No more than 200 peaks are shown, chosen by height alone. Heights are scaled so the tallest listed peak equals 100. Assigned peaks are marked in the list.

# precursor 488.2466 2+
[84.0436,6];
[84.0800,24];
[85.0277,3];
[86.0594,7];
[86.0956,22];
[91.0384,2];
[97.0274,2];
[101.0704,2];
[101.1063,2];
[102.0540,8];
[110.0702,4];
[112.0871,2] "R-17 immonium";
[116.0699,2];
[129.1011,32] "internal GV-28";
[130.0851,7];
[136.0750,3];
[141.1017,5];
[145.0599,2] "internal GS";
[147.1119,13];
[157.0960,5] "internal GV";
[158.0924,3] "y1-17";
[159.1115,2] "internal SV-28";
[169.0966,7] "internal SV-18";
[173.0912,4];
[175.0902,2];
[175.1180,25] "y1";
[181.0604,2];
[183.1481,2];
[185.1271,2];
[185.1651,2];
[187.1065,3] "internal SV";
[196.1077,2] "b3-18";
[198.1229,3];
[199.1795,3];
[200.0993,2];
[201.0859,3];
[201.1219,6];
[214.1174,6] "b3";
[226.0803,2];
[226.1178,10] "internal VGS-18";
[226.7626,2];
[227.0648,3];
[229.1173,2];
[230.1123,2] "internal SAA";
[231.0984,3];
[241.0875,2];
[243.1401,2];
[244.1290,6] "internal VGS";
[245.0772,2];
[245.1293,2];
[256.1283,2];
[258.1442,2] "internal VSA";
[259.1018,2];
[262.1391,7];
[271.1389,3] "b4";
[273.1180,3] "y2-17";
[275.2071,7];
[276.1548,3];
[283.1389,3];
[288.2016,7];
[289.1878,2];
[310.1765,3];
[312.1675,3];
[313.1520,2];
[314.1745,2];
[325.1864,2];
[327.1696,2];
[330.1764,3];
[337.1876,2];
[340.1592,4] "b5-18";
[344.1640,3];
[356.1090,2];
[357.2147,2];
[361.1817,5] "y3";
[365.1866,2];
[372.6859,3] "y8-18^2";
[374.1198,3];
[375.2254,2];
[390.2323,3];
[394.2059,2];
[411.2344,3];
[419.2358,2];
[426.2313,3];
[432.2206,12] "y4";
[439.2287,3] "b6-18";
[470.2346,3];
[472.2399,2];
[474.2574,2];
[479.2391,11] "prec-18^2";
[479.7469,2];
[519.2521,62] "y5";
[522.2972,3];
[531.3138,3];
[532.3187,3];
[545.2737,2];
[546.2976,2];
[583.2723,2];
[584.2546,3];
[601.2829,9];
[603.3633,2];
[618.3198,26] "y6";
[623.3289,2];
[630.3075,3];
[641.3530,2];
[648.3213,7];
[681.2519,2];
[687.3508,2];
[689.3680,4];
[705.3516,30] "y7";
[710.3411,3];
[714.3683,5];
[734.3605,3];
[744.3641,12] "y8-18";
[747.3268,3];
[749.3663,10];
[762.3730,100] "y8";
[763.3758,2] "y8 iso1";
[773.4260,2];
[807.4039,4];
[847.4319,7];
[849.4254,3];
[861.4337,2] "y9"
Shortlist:
#1 GGVGSVSAADR (99%)
PTMs: none; Chemical formula: C38H66N14O16; Theoretical neutral mass: 974.4781 Da; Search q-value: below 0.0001; Protein: PLU-1 family protein (TGME49_253750, S8F7G4); Species: Toxoplasma gondii

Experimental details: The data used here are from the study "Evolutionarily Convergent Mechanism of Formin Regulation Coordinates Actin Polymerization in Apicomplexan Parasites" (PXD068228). The origin of the sample is Toxoplasma gondii ME49. The sample: strain: ME49; extract: in-gel tryptic digest. Peptides were generated by digestion with trypsin. Spectrometer: Orbitrap Eclipse.